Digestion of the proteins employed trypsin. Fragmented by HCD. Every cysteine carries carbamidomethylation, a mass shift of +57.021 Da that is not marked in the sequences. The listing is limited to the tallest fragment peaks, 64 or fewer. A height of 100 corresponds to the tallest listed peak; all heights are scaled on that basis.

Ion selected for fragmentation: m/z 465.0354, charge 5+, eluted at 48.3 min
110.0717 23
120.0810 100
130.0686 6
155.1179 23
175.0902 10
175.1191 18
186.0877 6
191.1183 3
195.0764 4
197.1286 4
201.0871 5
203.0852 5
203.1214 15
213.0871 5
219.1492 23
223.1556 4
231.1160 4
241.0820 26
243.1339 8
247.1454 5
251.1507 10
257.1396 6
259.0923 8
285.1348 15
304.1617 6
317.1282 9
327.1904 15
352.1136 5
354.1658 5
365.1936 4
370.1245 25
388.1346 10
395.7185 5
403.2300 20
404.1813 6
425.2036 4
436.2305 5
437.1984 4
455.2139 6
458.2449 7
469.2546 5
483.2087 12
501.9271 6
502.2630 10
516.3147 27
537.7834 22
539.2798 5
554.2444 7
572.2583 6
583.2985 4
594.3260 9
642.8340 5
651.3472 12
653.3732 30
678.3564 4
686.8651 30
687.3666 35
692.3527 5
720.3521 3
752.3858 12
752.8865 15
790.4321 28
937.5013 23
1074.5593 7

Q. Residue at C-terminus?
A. Arginine, i.e. R.

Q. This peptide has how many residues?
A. It has 19 residues.

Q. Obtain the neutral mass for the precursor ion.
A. The value is 2320.141 Da, the product of (m/z − 1.00728) and 5.

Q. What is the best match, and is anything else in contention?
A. EEELAFVMANLHFHHLVER
Estimated probability: 99%

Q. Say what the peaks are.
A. 175.1191 is y1, 304.1617 is y2, 403.2300 is y3, 516.3147 is y4, 653.3732 is y5, 327.1904 is y5++, 790.4321 is y6, 395.7185 is y6++, 937.5013 is y7, 469.2546 is y7++, 1074.5593 is y8, 537.7834 is y8++, 594.3260 is y9++, 651.3472 is y10++, 686.8651 is y11++, 458.2449 is y11+++, 752.3858 is y12++, 501.9271 is y12+++, 259.0923 is b2, 388.1346 is b3, 572.2583 is b5, 642.8340 is y10-NH3++, 678.3564 is y11-NH3++, 241.0820 is b2-H2O, 370.1245 is b3-H2O, 483.2087 is b4-H2O, 554.2444 is b5-H2O, 175.0902 is internal-MA-CO, 186.0877 is internal-AN, 203.0852 is internal-MA, 203.1214 is internal-VM-CO, 219.1492 is internal-FV-CO, 223.1556 is internal-LH-CO, 231.1160 is internal-VM, 243.1339 is internal-EL, 247.1454 is internal-FV, 251.1507 is internal-LH, 257.1396 is internal-HF-CO, 285.1348 is internal-HF, 317.1282 is internal-MAN, 365.1936 is internal-NLH, 436.2305 is internal-ANLH, 110.0717 is immonium H, 120.0810 is immonium F, 502.2630 is y12+++ iso1, 687.3666 is y11++ iso1, 752.8865 is y12++ iso1

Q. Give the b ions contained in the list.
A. b2, b3 and b5.

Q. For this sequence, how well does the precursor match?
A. Theory gives m/z 465.0357; the error is then -0.7 ppm.